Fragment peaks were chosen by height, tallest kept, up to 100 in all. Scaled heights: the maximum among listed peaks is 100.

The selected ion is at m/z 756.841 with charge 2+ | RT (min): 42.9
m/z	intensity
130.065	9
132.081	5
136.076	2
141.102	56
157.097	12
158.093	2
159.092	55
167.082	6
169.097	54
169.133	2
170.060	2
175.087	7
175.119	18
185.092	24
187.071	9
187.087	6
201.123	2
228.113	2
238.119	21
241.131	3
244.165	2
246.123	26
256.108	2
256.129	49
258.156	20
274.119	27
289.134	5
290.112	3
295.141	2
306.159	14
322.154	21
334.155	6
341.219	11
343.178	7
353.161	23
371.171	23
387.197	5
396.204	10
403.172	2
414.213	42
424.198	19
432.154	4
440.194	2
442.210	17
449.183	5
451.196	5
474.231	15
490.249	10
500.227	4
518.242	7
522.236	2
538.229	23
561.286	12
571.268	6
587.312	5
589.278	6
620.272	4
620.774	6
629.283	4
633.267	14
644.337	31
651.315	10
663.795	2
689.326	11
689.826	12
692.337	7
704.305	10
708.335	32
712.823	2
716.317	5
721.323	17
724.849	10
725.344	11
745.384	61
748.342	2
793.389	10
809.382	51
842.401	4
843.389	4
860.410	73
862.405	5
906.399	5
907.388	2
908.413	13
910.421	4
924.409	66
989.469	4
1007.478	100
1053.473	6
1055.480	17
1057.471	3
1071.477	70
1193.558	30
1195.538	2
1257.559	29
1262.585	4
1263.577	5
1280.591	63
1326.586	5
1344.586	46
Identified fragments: 175.119 = y1 +R, 322.154 = y2 +M[+15.9949], 451.196 = y3 +E, 538.229 = y4 +S, 651.315 = y5 +L, 708.335 = y6 +G, 809.382 = y7 +T, 924.409 = y8 +D, 1071.477 = y9 +F, 1257.559 = y10 +W, 629.283 = y10++, 1344.586 = y11 +S, 721.323 = y12++ +P, 169.097 = b2 +AP, 256.129 = b3 +S, 442.210 = b4 +W, 589.278 = b5 +F, 704.305 = b6 +D, 158.093 = y1-NH3, 258.156 = y2-CH4SO, 387.197 = y3-CH4SO, 474.231 = y4-CH4SO, 587.312 = y5-CH4SO, 644.337 = y6-CH4SO, 745.384 = y7-CH4SO, 860.410 = y8-CH4SO, 906.399 = y8-H2O, 907.388 = y8-NH3, 1007.478 = y9-CH4SO, 1053.473 = y9-H2O, 1193.558 = y10-CH4SO, 620.272 = y10-H2O++, 620.774 = y10-NH3++, 1280.591 = y11-CH4SO, 1326.586 = y11-H2O, 663.795 = y11-H2O++, 689.326 = y12-CH4SO++, 238.119 = b3-H2O, 424.198 = b4-H2O, 571.268 = b5-H2O, 141.102 = a2, 414.213 = a4, 561.286 = a5, 724.849 = precursor-CH4SO++, 157.097 = int PS-CO, 167.082 = int PS-H2O, 185.092 = int PS, 201.123 = int LS, 246.123 = int SW-CO, 256.108 = int SW-H2O, 274.119 = int SW, 306.159 = int WF-CO, 334.155 = int WF, 353.161 = int PSW-H2O, 371.171 = int PSW, 449.183 = int WFD, 518.242 = int PSWF, 633.267 = int PSWFD, 159.092 = W immonium, 689.826 = y12-CH4SO++ iso1
Best candidate: APSWFDTGLSEM[+15.9949]R
Probability: 0.99
Could also be: n/a
Modified residues: oxidation on M12
Chemical formula: C66H97N17O22S
Protein match: Alpha-crystallin B chain (CRYAB, P02511)
Location: 57-69
Protein's organism: Homo sapiens

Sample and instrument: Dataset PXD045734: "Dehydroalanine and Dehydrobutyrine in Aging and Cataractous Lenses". The sample derives from Homo sapiens. Enzymatic digestion was performed using trypsin. Instrument used: Q Exactive. Fragmentation used: HCD.